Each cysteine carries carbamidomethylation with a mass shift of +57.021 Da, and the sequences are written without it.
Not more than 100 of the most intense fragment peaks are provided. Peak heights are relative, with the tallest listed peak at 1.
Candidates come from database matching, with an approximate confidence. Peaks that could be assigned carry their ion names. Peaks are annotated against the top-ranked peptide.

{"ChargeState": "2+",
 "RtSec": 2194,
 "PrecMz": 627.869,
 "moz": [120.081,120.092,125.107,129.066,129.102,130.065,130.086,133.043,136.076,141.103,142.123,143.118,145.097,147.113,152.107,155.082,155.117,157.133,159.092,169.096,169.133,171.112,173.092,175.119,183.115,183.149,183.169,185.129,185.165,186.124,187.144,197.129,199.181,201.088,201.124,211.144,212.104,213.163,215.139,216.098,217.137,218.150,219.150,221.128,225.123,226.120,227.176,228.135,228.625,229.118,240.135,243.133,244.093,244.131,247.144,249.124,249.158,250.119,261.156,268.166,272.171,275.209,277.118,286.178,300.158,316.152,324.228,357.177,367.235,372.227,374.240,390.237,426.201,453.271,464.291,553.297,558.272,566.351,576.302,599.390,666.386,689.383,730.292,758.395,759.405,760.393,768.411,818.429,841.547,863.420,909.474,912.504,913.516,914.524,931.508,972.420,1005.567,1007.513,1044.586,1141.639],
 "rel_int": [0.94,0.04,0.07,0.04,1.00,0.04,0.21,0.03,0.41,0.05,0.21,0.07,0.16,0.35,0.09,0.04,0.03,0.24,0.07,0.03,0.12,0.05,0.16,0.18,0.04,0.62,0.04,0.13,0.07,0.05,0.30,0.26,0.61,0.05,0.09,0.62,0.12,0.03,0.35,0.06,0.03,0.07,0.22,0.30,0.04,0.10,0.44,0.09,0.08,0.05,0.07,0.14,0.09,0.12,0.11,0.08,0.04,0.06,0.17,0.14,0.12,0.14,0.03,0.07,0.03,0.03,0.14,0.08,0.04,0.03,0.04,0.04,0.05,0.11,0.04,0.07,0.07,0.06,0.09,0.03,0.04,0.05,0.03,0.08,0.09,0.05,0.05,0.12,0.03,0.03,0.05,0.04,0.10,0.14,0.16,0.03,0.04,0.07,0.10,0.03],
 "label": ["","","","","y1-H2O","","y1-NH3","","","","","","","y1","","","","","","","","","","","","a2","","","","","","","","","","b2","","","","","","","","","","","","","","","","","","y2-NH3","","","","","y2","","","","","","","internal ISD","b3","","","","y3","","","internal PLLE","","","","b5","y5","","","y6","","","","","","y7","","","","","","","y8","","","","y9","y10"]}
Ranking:
1. IPLLEISDINK, 99%
Modified residues: none
Calculated mass: 1253.7231 Da
Explained intensity: 31%
Measured neutral mass: 1253.723 Da
Residues whose order the peaks leave open: S7-D8

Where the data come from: The proteins had been digested by trypsin. Instrument = Q Exactive HF; fragmentation = HCD.